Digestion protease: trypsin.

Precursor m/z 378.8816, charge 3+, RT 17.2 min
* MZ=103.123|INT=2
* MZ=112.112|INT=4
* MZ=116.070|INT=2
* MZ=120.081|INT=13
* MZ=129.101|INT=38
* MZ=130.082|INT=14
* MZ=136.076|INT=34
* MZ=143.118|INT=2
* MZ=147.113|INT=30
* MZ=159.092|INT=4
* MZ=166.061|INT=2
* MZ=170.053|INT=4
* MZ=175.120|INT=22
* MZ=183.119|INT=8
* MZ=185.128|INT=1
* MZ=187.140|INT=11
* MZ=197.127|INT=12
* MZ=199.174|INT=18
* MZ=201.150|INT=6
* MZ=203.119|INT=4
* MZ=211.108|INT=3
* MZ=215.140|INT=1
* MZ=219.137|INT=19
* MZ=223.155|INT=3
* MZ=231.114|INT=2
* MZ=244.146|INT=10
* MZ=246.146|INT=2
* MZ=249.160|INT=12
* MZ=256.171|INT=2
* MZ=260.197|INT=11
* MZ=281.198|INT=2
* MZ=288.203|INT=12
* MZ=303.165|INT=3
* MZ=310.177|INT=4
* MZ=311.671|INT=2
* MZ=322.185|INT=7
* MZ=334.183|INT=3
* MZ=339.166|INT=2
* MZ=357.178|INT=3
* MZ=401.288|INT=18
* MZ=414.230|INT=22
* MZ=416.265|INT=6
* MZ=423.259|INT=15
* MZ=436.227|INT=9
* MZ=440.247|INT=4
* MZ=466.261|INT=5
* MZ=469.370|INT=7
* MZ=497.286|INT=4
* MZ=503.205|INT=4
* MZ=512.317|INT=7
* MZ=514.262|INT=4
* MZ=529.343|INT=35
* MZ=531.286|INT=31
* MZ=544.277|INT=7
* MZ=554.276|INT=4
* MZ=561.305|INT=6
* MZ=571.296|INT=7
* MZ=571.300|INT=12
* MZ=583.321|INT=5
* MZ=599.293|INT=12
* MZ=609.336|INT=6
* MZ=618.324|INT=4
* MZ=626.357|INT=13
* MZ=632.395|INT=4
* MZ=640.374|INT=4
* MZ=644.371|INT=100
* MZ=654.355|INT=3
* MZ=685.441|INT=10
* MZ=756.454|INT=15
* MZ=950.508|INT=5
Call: ALHNYIYLK
Probability correct: 99%
Formula: C55H83N13O13 | Monoisotopic mass: 1133.6233 Da | Explained intensity: 23% | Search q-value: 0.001 | Precursor neutral mass: 1133.623 Da
Matched peaks: 129.101 [y1-H2O] | 136.076 [immonium Y] | 147.113 [y1] | 185.128 [b2] | 260.197 [y2] | 322.185 [b3] | 423.259 [y3] | 436.227 [b4] | 571.296 [a5] | 599.293 [b5] | 950.508 [y7]